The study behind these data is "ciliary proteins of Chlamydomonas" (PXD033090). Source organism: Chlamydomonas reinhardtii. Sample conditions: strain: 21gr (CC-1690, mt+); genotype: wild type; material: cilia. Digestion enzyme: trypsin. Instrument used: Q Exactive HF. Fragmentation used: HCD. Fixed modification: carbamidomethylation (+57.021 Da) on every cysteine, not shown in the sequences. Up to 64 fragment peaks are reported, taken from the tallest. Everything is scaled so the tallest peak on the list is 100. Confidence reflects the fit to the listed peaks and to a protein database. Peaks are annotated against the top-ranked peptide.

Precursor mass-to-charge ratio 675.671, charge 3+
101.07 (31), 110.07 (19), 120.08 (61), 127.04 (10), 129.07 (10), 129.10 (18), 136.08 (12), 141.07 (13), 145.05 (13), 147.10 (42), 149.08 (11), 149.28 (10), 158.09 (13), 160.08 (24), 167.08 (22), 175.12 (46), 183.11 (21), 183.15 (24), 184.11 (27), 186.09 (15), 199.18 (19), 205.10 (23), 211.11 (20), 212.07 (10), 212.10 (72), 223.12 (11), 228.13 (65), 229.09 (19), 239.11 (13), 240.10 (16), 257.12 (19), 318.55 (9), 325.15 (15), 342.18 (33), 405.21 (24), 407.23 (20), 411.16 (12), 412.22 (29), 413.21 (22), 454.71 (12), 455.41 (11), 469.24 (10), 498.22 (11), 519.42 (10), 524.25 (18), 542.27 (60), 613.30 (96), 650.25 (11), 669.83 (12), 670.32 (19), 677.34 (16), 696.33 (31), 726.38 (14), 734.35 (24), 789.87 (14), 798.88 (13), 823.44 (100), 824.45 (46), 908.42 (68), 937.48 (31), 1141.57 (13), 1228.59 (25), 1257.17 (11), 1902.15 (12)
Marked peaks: {"y1+ +R": 175.12, "y3+ +TE": 405.21, "y4+ +H": 542.27, "y5+ +A": 613.30, "y6+ +I": 726.38, "y7+ +P": 823.44, "y7++": 412.22, "y8+ +N": 937.48, "y8++": 469.24, "y10+ +GF": 1141.57, "y11+ +S": 1228.59, "b2+ +LN": 228.13, "b3+ +N": 342.18, "b4+ +A": 413.21, "y1-NH3+": 158.09, "y12-H2O++": 669.83, "y12-NH3++": 670.32, "y13-NH3++": 734.35, "b2-NH3+": 211.11, "b3-NH3+": 325.15, "b5-NH3+": 524.25, "int. NP-CO": 184.11, "int. NA": 186.09, "int. NP": 212.10, "int. NN": 229.09, "int. HT": 239.11, "int. QQ": 257.12, "immonium Q": 101.07, "immonium H": 110.07, "immonium F": 120.08}
Possible sequences:
  LNNAQQQSGFNPIAHTER: 99%
Formula: C85H133N29O29
Theoretical neutral mass: 2023.9824 Da
Intensity explained: 61%
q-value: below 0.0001
Source protein: Uncharacterized protein (CHLRE_05g239200v5, A8J870)
Position in protein: 76-93
Taxon: Chlamydomonas reinhardtii
Observed mass: 2023.991 Da